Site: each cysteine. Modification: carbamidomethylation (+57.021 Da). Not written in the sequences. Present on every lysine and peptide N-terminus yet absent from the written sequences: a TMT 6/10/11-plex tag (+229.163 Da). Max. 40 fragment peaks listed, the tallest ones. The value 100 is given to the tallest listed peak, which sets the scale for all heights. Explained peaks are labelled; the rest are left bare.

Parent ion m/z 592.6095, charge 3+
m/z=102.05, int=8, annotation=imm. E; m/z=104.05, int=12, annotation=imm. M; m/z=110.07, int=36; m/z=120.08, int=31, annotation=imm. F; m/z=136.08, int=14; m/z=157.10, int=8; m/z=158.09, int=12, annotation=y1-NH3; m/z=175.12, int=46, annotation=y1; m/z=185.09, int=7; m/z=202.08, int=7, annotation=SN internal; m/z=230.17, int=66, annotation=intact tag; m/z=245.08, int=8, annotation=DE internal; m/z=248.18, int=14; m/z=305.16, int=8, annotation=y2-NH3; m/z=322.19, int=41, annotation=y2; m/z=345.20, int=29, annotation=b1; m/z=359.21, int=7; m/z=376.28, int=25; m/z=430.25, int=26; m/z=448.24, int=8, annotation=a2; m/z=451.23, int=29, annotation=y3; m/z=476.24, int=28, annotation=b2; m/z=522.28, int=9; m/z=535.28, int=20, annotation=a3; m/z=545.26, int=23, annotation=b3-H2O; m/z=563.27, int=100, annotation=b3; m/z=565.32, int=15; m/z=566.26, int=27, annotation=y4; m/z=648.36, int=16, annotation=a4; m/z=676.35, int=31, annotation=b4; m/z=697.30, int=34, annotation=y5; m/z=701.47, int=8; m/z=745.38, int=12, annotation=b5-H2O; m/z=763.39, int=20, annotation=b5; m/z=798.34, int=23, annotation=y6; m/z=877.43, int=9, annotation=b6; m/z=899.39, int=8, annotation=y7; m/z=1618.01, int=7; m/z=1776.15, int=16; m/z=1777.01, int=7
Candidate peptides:
1. DMSISNTTMDEFR, very strong, 99%
Modified residues: only the fixed ones
Calculated monoisotopic mass: 1774.8069 Da
Share of listed intensity explained: 77%
Backbone bonds with an ion: 12 of 12
From protein: Cullin-3 (CUL3, Q13618)
Order not fixed by the main ion series: none

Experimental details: Species sampled: Homo sapiens. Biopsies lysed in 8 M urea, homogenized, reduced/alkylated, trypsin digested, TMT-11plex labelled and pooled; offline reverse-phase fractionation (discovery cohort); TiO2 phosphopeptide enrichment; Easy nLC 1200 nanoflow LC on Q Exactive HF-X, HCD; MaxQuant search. Sample conditions: material: esophageal biopsy; multiplexed: Barrett's esophagus, paired adjacent normal and non-Barrett's control biopsies. The digest was prepared with trypsin. Data acquired on Q Exactive HF-X. Charge deconvolution was applied to those fragments whose charge was readable.